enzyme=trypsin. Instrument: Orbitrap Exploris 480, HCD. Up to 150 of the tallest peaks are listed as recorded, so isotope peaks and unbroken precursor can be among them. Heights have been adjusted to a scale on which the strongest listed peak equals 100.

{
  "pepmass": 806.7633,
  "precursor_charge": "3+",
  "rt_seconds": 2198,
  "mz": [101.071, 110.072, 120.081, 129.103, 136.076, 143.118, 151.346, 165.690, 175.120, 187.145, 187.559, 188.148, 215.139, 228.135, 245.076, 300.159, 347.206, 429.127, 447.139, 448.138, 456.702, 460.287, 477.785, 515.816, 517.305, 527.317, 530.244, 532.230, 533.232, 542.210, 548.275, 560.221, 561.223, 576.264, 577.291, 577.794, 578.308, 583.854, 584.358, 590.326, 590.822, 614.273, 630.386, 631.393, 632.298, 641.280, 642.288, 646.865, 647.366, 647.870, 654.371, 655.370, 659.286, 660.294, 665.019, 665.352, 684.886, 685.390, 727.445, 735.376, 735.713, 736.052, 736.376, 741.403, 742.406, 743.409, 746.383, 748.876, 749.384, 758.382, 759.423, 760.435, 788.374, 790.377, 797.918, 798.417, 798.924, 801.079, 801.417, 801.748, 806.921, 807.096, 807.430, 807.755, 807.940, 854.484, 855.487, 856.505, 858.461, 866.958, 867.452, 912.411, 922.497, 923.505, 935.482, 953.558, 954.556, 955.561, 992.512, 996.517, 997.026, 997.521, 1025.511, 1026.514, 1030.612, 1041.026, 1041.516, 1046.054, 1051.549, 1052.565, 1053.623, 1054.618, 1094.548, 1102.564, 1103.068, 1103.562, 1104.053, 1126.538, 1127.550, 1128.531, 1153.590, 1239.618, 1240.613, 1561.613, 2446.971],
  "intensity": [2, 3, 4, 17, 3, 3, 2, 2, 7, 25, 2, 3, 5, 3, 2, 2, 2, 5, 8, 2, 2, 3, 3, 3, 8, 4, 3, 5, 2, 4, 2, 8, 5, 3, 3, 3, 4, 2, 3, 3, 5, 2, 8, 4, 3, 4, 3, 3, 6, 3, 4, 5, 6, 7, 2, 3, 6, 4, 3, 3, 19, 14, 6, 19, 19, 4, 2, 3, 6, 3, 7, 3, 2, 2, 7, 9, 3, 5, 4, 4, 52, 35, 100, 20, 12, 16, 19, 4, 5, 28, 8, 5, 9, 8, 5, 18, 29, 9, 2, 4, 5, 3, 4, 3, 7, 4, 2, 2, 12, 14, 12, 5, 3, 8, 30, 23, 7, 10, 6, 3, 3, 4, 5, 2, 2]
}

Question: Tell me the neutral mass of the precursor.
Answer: 2417.268 Da; that is (m/z − 1.00728) times 3.

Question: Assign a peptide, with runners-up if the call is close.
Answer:
1. TLPDGREIEDLKEYEGLITAR (99%)

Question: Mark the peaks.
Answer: 136.076: imm(Y), 175.120: y1, 187.145: a2, 188.148: a2 13C, 215.139: b2, 347.206: y3, 460.287: y4, 590.326: y10++, 630.386: y6, 631.393: y6 13C, 646.865: y11++, 735.376: y19+++, 742.406: y7-NH3, 743.409: y7-NH3 13C, 748.876: b13++, 759.423: y7, 801.079: prec-NH3+++, 801.417: prec-NH3+++ 13C, 801.748: prec-NH3+++ 13C2, 922.497: y8, 923.505: y8 13C, 996.517: y17++, 997.026: y17++ 13C, 997.521: y17++ 13C2, 1051.549: y9, 1102.564: y19++, 1126.538: b10, 1127.550: b10 13C, 1239.618: b11, 1240.613: b11 13C